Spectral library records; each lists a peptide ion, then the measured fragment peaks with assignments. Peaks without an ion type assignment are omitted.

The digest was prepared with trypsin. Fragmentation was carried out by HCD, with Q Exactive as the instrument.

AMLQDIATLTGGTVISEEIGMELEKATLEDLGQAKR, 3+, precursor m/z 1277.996
300.16 / 14.1 <DIA internal>
316.17 / 26.3 <b3>
357.18 / 58.2 <LQD internal>
444.23 / 15.1 <b4>
559.26 / 44.3 <b5>
743.38 / 14.2 <b7>
787.45 / 13.9 <y7>
826.41 / 15.3 <b8-H2O>
916.49 / 18.0 <y8>
1130.62 / 28.5 <y10>
1174.10 / 15.1 <y21++>
1174.60 / 25.5 <y21++ M+1>
1201.66 / 29.0 <y11>
1230.63 / 18.5 <y22++>
1329.74 / 27.1 <y12>
1359.22 / 29.2 <y25++>
1387.72 / 71.2 <y26++>
1429.72 / 15.3 <y27-NH3++>
1438.24 / 100.0 <y27++>
1494.78 / 50.6 <y28++>
1536.80 / 16.7 <y29-NH3++>
1545.30 / 67.1 <y29++>
1571.84 / 27.7 <y30-H2O++>
1572.32 / 22.6 <y30-NH3++>
1580.82 / 73.9 <y30++>
1637.36 / 19.2 <b31++>
1694.87 / 17.7 <y32++>
1888.98 / 35.3 <y17>
2347.19 / 17.6 <y21>
Conf.: very high, 99%

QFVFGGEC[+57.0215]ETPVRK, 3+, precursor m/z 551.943
120.08 / 97.0 <F immonium>
129.10 / 33.0 <y1-H2O>
130.09 / 14.8 <y1-NH3>
133.04 / 28.7 <C(cam) immonium>
147.11 / 14.3 <y1>
248.14 / 22.3 <a2>
250.17 / 6.9 <y4++>
258.12 / 25.5 <b2-H2O>
276.13 / 8.7 <b2>
290.08 / 13.8 <EC[+57.0215] internal>
357.19 / 16.8 <b3-H2O>
358.18 / 17.3 <b3-NH3>
445.23 / 8.7 <y7++>
499.34 / 100.0 <y4>
566.77 / 42.7 <y10++>
600.39 / 47.2 <y5>
640.31 / 44.8 <y11++>
729.43 / 37.4 <y6>
747.35 / 18.3 <b7-H2O>
889.46 / 39.1 <y7>
1075.52 / 8.9 <y9>
1132.54 / 25.2 <y10>
Conf.: very high, 99%

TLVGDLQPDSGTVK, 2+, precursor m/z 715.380
101.07 / 7.7 <Q immonium>
129.10 / 20.1 <y1-H2O>
130.09 / 3.3 <y1-NH3>
147.11 / 9.2 <y1>
187.14 / 100.0 <a2>
201.12 / 3.9 <TV internal>
215.14 / 76.3 <b2>
242.15 / 4.0 <LQ internal>
272.12 / 15.1 <VGD internal>
314.21 / 2.8 <b3>
385.21 / 3.4 <LVGD internal>
404.25 / 2.6 <y4>
468.25 / 4.0 <b5-H2O>
491.28 / 19.0 <y5>
557.26 / 3.8 <PDSGTV internal>
685.35 / 3.9 <y7-H2O>
703.36 / 95.4 <y7>
814.40 / 15.5 <y8-NH3>
831.42 / 11.8 <y8>
944.51 / 16.1 <y9>
1059.53 / 4.4 <y10>
1116.55 / 45.8 <y11>
1215.63 / 19.8 <y12>
Conf.: very high, 99%

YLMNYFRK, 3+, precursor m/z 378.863
84.08 / 7.8 <K-NH3 immonium>
86.10 / 55.9 <L/I immonium>
87.06 / 3.7 <N immonium>
104.05 / 15.0 <M immonium>
120.08 / 4.8 <F immonium>
129.10 / 4.9 <y1-H2O>
136.08 / 100.0 <Y immonium>
246.09 / 2.1 <MN internal>
249.16 / 13.0 <a2>
364.20 / 3.7 <y5++>
429.72 / 5.0 <y6++>
450.28 / 7.6 <y3>
486.26 / 3.5 <y7++>
613.35 / 13.4 <y4>
710.36 / 7.6 <y5-NH3>
727.39 / 24.9 <y5>
858.43 / 6.1 <y6>
Conf.: very high, 99%

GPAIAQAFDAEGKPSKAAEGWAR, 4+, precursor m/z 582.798
175.12 / 10.2 <y1>
185.13 / 10.8 <AI internal>
186.12 / 18.4 <GK internal>
198.12 / 6.4 <a3>
200.10 / 31.1 <AQ internal>
226.12 / 80.1 <b3>
263.10 / 8.0 <FD internal>
271.14 / 20.6 <AQA internal>
313.19 / 7.5 <IAQ internal>
334.14 / 8.6 <AFD internal>
489.26 / 21.8 <y4>
536.78 / 30.4 <y10++>
618.29 / 8.5 <y5>
629.34 / 7.3 <y12++>
689.34 / 9.7 <y6>
729.38 / 21.5 <y14++>
760.38 / 28.0 <y7>
786.89 / 26.6 <y15++>
787.39 / 29.9 <y15++ M+1>
860.43 / 44.6 <y16++>
895.95 / 54.7 <y17++>
1072.56 / 100.0 <y10>
1257.67 / 9.4 <y12>
Conf.: very high, 99%

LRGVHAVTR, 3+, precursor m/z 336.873
72.08 / 39.0 <V immonium>
86.10 / 74.7 <L/I immonium>
110.07 / 100.0 <H immonium>
112.09 / 10.2 <R-NH3 immonium>
158.09 / 5.0 <y1-NH3>
175.12 / 39.9 <y1>
253.17 / 8.2 <b2-NH3>
259.14 / 16.4 <y2-NH3>
276.17 / 20.9 <y2>
282.18 / 39.2 <b5++>
292.17 / 14.5 <y5++>
317.69 / 8.6 <b6++>
327.21 / 4.7 <b3>
375.24 / 36.4 <y3>
398.29 / 34.3 <a4>
426.28 / 41.6 <b4>
439.75 / 4.6 <y8-NH3++>
446.27 / 67.0 <y4>
563.34 / 11.7 <b5>
Conf.: very high, 99%